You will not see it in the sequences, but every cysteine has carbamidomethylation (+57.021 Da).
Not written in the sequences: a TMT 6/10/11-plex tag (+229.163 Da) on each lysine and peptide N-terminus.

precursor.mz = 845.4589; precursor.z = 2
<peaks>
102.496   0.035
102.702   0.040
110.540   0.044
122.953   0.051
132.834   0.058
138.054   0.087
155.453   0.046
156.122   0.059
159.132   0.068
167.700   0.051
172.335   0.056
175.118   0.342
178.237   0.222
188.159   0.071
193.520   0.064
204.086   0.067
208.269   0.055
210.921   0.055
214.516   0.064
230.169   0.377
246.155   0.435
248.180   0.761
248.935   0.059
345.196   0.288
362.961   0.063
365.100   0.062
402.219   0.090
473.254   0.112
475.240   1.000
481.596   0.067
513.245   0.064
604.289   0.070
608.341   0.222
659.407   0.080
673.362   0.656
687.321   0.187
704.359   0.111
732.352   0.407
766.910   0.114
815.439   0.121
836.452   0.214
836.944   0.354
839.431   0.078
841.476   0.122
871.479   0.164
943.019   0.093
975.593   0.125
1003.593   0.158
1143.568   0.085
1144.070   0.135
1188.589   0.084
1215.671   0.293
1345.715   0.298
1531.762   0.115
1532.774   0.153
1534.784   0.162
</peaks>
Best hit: DGPFKPDHYR (confidence 95%)
Molecular formula: C72[13C]8H118N18[15N]2O20
Precursor error: -0.5 ppm
Matched intensity: 48%
Bond coverage: 5 of 9
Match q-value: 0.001
Precursor neutral mass: 1688.903 Da
Stretches of unproven order: P3-K5, P6-D7, H8-Y9
Peak annotations:
<peaks>
102.496   0.035 = none
102.702   0.040 = none
110.540   0.044 = none
122.953   0.051 = none
132.834   0.058 = none
138.054   0.087 = none
155.453   0.046 = none
156.122   0.059 = none
159.132   0.068 = none
167.700   0.051 = none
172.335   0.056 = none
175.118   0.342 = y1
178.237   0.222 = none
188.159   0.071 = none
193.520   0.064 = none
204.086   0.067 = none
208.269   0.055 = none
210.921   0.055 = none
214.516   0.064 = none
230.169   0.377 = intact tag
246.155   0.435 = none
248.180   0.761 = none
248.935   0.059 = none
345.196   0.288 = b1
362.961   0.063 = none
365.100   0.062 = none
402.219   0.090 = b2
473.254   0.112 = none
475.240   1.000 = y3
481.596   0.067 = none
513.245   0.064 = none
604.289   0.070 = none
608.341   0.222 = b7²⁺
659.407   0.080 = int. GPFK
673.362   0.656 = y9²⁺
687.321   0.187 = y5
704.359   0.111 = none
732.352   0.407 = none
766.910   0.114 = none
815.439   0.121 = none
836.452   0.214 = precursor-H2O²⁺
836.944   0.354 = precursor-NH3²⁺
839.431   0.078 = none
841.476   0.122 = none
871.479   0.164 = none
943.019   0.093 = none
975.593   0.125 = none
1003.593   0.158 = b5
1143.568   0.085 = none
1144.070   0.135 = none
1188.589   0.084 = none
1215.671   0.293 = b7
1345.715   0.298 = y9
1531.762   0.115 = none
1532.774   0.153 = none
1534.784   0.162 = none
</peaks>

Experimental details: The sample derives from Felis catus. Proteins were digested with trypsin. MS instrument: Orbitrap Fusion Lumos.